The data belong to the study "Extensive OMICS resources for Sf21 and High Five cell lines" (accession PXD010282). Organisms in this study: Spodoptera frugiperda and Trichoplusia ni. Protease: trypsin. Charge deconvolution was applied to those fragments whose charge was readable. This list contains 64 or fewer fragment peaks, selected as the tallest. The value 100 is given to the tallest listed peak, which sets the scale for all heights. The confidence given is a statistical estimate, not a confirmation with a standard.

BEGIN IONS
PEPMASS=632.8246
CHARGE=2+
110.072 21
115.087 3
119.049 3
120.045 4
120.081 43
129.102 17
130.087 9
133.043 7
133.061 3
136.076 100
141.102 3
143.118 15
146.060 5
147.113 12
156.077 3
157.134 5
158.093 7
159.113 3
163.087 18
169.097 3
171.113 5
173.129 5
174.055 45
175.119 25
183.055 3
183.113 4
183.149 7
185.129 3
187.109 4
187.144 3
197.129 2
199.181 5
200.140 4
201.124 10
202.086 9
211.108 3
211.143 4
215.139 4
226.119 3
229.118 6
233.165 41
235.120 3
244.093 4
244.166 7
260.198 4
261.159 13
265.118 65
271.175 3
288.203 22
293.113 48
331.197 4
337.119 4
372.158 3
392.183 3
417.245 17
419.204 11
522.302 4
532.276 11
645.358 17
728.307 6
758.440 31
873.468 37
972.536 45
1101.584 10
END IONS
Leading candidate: YEVDLLDEIR, near certain
Modifications: none; Formula: C56H89N13O20; Monoisotopic mass: 1263.6347 Da; Precursor mass error: -0.0 ppm; Explained intensity: 54%; Backbone bonds with an ion: 9 of 9; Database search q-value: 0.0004; Observed mass: 1263.635 Da; Order taken from the database: none
Annotated peaks: 175.119 [y1], 288.203 [y2], 417.245 [y3], 532.276 [y4], 645.358 [y5], 758.440 [y6], 873.468 [y7], 972.536 [y8], 1101.584 [y9], 293.113 [b2], 392.183 [b3], 158.093 [y1-NH3], 271.175 [y2-NH3], 265.118 [a2], 201.124 [int EV-CO], 211.108 [int EV-H2O], 229.118 [int EV], 136.076 [Y immonium]